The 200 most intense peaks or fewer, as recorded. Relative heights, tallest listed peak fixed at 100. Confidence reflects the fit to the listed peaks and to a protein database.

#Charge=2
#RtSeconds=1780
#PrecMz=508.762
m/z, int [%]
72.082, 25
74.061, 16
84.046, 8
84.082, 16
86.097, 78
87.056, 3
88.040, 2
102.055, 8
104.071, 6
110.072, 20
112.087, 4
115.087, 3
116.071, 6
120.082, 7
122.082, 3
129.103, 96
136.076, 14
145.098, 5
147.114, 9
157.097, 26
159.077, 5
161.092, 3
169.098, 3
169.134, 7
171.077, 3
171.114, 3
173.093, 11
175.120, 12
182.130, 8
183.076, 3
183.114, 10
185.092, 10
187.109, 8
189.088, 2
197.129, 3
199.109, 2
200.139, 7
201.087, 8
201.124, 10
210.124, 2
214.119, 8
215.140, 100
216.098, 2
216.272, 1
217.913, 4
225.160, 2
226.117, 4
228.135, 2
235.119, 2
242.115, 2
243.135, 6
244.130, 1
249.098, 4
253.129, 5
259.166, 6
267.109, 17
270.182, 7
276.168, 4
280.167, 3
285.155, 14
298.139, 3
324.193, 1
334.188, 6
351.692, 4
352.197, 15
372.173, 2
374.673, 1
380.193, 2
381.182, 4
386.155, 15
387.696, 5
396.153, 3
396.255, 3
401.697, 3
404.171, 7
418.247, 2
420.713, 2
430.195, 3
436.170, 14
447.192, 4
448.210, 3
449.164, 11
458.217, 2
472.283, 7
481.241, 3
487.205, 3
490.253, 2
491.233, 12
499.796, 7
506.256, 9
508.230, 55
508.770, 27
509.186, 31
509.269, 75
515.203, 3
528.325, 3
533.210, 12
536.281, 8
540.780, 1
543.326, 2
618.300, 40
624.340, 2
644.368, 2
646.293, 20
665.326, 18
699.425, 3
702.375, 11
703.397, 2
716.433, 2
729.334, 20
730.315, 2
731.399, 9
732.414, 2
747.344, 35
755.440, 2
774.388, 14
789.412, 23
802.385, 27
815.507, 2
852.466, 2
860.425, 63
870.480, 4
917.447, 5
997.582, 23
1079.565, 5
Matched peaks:
ion	m/z
y2 +PV	215.140
y3 +H	352.197
y4 +E	481.241
y5 +H	618.300
y6 +E	747.344
y7 +I	860.425
b2 +GV	157.097
b3 +I	270.182
b5 +EH	536.281
b6 +E	665.326
b7 +H	802.385
b7^2	401.697
y2-H2O	197.129
y3-H2O	334.188
y6-H2O	729.334
a2	129.103
a7	774.388
HP internal	235.119
IE internal	243.135
EH-H2O internal	249.098
EH internal	267.109
IEH internal	380.193
HEH-H2O internal	386.155
EHE internal	396.153
HEH internal	404.171
EHEH internal	533.210
imm V	72.082
imm E-H2O	84.046
imm L/I	86.097
imm E	102.055
imm H	110.072
Peptide matches:
1) GVIEHEHPV (confident)
Modifications: none; Theoretical neutral mass: 1015.5087 Da; Matched intensity: 50%; Cleavages seen: 6 of 8; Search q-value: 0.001; Order not fixed by the main ion series: G1-V2, P8-V9

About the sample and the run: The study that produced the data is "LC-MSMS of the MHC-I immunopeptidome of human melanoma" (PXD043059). Species of origin: Homo sapiens. The experiment did not involve protease digestion of the sample. Run on orbitrap.